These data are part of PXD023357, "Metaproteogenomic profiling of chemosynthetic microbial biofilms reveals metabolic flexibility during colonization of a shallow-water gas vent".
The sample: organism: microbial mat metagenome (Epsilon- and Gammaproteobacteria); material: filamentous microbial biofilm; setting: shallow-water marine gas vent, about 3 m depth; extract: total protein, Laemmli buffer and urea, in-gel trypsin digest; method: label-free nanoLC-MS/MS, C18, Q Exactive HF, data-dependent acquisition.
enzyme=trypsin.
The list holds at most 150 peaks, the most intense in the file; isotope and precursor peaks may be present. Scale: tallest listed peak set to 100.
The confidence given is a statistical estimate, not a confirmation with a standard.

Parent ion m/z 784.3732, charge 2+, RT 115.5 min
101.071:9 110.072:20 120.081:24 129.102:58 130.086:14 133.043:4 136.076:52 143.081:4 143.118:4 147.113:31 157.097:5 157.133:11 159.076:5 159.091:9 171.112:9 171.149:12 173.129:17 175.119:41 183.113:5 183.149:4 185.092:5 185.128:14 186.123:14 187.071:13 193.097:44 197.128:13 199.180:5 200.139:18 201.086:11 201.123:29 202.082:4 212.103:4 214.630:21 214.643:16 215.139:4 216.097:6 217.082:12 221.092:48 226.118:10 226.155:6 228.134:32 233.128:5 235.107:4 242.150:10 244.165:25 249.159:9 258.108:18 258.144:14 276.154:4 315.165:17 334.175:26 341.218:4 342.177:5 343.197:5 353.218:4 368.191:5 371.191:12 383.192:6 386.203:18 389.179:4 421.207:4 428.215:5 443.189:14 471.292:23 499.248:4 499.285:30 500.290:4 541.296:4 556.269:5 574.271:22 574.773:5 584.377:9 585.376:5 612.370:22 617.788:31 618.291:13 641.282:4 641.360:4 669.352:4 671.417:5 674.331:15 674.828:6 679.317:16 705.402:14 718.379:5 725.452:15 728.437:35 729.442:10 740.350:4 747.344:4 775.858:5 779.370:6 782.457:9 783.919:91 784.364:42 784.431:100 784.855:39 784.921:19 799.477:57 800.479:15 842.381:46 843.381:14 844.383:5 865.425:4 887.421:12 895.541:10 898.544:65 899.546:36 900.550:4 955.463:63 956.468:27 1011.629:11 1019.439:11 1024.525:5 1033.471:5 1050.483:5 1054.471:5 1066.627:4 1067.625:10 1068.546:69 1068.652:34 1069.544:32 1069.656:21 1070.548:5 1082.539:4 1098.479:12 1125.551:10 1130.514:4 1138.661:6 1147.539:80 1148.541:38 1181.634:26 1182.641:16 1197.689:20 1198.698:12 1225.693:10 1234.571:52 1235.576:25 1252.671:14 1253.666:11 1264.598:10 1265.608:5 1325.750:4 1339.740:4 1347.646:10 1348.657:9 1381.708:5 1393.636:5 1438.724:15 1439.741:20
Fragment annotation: 147.113 [y1 +K]; 641.282 [y5]; 740.350 [y6 +V]; 887.421 [y7 +F]; 1050.483 [y8 +Y]; 1147.539 [y9 +P]; 574.271 [y9 2+]; 1234.571 [y10 +S]; 617.788 [y10 2+]; 1347.646 [y11 +L]; 674.331 [y11 2+]; 221.092 [b2 +GY]; 334.175 [b3 +L]; 421.207 [b4 +S]; 129.102 [y1-H2O]; 130.086 [y1-NH3]; 1130.514 [y9-NH3]; 747.344 [y12-NH3 2+]; 193.097 [a2]; 775.858 [p-NH3 2+]; 315.165 [internal VTN]; 101.071 [immonium Q]; 120.081 [immonium F]; 136.076 [immonium Y]; 574.773 [y9 2+ iso1]; 618.291 [y10 2+ iso1]; 674.828 [y11 2+ iso1]; 1148.541 [y9 iso1]; 1235.576 [y10 iso1]; 1348.657 [y11 iso1]
Best match: GYLSPYFVTNQEK with a sodium ion in place of a proton (+21.982 Da) (unlocalised)
Confidence: 90%
Precursor neutral mass: 1566.732 Da